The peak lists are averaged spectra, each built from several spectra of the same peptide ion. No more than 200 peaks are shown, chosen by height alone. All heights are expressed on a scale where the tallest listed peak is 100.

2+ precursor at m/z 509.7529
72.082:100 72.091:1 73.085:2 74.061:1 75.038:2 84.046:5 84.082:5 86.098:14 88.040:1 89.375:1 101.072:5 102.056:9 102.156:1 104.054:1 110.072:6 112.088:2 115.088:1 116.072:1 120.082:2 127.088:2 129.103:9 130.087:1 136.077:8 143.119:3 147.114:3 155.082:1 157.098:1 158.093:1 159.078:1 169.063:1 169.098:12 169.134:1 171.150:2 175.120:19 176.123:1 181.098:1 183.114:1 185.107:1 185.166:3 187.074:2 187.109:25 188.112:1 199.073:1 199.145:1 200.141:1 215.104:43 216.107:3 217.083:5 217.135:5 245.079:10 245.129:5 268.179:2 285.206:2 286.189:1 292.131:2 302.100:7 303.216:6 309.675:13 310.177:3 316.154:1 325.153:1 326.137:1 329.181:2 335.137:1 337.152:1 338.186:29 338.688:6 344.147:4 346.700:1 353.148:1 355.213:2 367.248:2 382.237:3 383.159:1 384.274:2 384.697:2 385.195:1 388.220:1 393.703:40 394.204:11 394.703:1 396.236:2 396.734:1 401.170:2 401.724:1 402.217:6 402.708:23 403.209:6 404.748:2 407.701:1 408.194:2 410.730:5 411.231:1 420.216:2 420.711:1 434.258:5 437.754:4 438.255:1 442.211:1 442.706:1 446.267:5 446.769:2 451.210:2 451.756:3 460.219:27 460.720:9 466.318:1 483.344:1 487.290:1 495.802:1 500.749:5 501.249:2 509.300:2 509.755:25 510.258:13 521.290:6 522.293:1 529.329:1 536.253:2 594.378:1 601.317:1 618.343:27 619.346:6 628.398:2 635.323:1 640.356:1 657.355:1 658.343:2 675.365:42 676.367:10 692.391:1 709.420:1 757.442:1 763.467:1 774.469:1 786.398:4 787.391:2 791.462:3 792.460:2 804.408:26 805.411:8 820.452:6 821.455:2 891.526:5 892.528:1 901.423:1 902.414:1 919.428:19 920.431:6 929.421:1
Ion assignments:
m/z 72.08: imm. V
m/z 215.10: b2
m/z 675.37: y6
m/z 393.70: y7-18^2
m/z 338.19: y6^2
m/z 618.34: y5
m/z 460.22: y8^2
m/z 804.41: y7
m/z 509.76: prec^2
m/z 187.11: a2
m/z 402.71: y7^2
m/z 175.12: y1
m/z 919.43: y8
m/z 309.68: y5^2
m/z 510.26: prec^2 13C
m/z 394.20: y7-18^2 13C
m/z 245.08: int DE
m/z 676.37: y6 13C
m/z 460.72: y8^2 13C
m/z 102.06: imm. E
m/z 805.41: y7 13C
m/z 302.10: int DEG
m/z 403.21: y7^2 13C
m/z 338.69: y6^2 13C
m/z 521.29: y4
m/z 920.43: y8 13C
m/z 303.22: y2
m/z 619.35: y5 13C
m/z 84.05: imm. E-18
m/z 84.08: imm. K-17
m/z 217.08: int DE-28
m/z 500.75: prec-18^2
m/z 434.26: y3
m/z 786.40: y7-18
m/z 344.15: b3
m/z 310.18: y5^2 13C
m/z 216.11: b2 13C
m/z 73.09: imm. V 13C
m/z 501.25: prec-18^2 13C
m/z 658.34: y6-17
m/z 187.07: int EG
m/z 112.09: imm. R-17
m/z 787.39: y7-18 13C
m/z 285.21: y2-18
m/z 127.09: int GP-28
m/z 401.17: b4
m/z 329.18: y6-18^2
m/z 394.70: y7-18^2 13C2
m/z 901.42: y8-18
m/z 155.08: int GP
m/z 188.11: a2 13C
m/z 316.15: a3
m/z 169.06: int EG-18
m/z 601.32: y5-17
m/z 902.41: y8-17
m/z 104.05: imm. M
m/z 326.14: b3-18
m/z 522.29: y4 13C
m/z 383.16: b4-18
m/z 657.36: y6-18
m/z 158.09: y1-17
m/z 159.08: int EG-28
m/z 176.12: y1 13C
m/z 286.19: y2-17
m/z 88.04: imm. D
Peptide call: VDEGPSMKR, near certain
Chemical formula: C41H71N13O15S; Theoretical neutral mass: 1017.4913 Da; Explained intensity: 77%; Cleavages seen: 8 of 8; Protein match: Large ribosomal subunit protein uL22 (rplV, P61175); Residues: 76-84; Taxon: Escherichia coli

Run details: Species of origin: Escherichia coli. Frag. method: HCD.